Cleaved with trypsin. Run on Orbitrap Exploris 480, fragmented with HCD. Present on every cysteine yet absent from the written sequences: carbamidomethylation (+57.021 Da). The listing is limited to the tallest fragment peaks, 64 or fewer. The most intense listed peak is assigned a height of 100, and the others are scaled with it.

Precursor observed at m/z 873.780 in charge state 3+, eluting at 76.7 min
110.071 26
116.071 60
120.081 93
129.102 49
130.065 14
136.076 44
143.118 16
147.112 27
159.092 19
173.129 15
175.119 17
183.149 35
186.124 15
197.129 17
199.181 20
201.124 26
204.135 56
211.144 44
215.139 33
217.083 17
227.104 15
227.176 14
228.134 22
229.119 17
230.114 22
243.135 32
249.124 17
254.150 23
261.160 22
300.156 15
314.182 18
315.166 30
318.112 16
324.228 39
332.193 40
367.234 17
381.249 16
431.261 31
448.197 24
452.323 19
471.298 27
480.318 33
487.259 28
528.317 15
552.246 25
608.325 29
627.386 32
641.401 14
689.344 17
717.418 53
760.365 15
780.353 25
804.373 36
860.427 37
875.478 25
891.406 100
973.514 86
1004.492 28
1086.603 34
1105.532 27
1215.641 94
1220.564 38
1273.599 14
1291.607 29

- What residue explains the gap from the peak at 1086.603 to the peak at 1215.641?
  The step is 129.038; glutamate (E) has residue mass 129.043 and matches it.

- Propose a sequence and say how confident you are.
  {"FYHPTTLLIEIADTLSDEEVQGK": "confident"}

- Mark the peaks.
  y1 +K	147.112
y2 +G	204.135
y3 +Q	332.193
y4 +V	431.261
y6 +EE	689.344
y7 +D	804.373
y8 +S	891.406
y9 +L	1004.492
y10 +T	1105.532
y11 +D	1220.564
y12 +A	1291.607
b3 +FYH	448.197
b7	860.427
b8 +L	973.514
b8++	487.259
b9 +I	1086.603
b10 +E	1215.641
b10++	608.325
y1-H2O	129.102
y2-H2O	186.124
y3-H2O	314.182
y3-NH3	315.166
y12-H2O	1273.599
int. LS-CO	173.129
int. TL-H2O	197.129
int. LL-CO	199.181
int. LS	201.124
int. TL	215.139
int. DT	217.083
int. LL	227.176
int. VQ	228.134
int. EV	229.119
int. IE	243.135
int. PTT	300.156
imm. H	110.071
imm. F	120.081
imm. Y	136.076

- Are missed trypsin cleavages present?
  None present.

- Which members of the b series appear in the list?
  b3, b7, b8, b9 and b10.

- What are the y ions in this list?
  y1, y2, y3, y4, y6, y7, y8, y9, y10, y11 and y12.

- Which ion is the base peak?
  The peak at m/z 891.406 belongs to y8, i.e. the last 8 residues (SDEEVQGK), charge 1+.